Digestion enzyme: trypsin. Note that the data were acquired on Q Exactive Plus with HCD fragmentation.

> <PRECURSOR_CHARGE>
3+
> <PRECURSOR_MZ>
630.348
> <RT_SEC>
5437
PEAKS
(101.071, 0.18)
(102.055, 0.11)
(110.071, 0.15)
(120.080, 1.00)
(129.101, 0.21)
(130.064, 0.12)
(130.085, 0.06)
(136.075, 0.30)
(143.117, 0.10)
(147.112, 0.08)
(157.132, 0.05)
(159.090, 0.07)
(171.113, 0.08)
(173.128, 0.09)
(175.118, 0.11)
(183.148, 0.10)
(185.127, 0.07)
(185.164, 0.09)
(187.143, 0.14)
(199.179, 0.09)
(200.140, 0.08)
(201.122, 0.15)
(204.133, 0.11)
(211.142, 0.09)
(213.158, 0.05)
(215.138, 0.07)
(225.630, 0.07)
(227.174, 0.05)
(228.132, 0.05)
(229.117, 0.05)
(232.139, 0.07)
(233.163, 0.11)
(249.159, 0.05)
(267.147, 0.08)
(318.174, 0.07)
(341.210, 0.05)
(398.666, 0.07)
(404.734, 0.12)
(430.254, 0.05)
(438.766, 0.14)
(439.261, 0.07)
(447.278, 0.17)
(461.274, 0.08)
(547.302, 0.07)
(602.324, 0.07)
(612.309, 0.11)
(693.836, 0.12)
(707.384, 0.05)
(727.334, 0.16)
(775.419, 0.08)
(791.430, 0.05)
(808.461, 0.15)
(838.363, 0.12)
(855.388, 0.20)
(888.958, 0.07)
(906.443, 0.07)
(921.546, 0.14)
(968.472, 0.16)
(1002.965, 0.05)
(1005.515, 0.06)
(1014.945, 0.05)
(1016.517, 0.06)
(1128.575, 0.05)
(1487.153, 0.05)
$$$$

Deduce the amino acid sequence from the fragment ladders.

The precursor is at m/z 630.348, its charge is 3+, and its neutral mass is 1888.022 Da.

With water plus a proton (19.018) as the starting point, the y ladder from the C-terminus reads:
y1 147.112: +128.094 = K
y2 204.133: +57.021 = G
y3 318.174: +114.041 = N
y5 612.309: +294.135 = maybe F + F
y6 727.334: +115.025 = D
y7 855.388: +128.054 = Q
y8 968.472: +113.084 = L/I
Step from the last y ion to MH+: 920.56 = a gap (residues unknown)

b ladder, starting at 1.007 for a proton, read from the N-terminus:
b2 211.142: +210.135 = tentatively L/I + P, order unknown
b(n) 808.461: +597.319 = a gap (residues unknown)
b(n) 921.546: +113.085 = L/I

Sequence with mass gaps: <210.135><597.319>LLQD<294.135>NGK. L is written for L/I.

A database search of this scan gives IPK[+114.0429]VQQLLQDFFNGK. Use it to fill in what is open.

IP weighs 210.137, for the gap of 210.135.
K[+114.0429]VQQ weighs 597.323, for the gap of 597.319.
FF weighs 294.137, for the gap of 294.135.
The whole peptide comes to 1888.021 Da, against 1888.022 measured.

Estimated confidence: 99%
Peak assignments: {"120.08": "immonium F", "129.10": "y1-H2O", "855.39": "y7", "101.07": "immonium Q", "968.47": "y8", "727.33": "y6", "808.46": "b6", "921.55": "b7", "838.36": "y7-NH3", "404.73": "b6²⁺", "612.31": "y5", "204.13": "y2", "183.15": "a2", "211.14": "b2", "461.27": "b7²⁺", "147.11": "y1", "439.26": "int PK[+114.0429]V", "318.17": "y3", "130.09": "y1-NH3", "791.43": "b6-NH3"}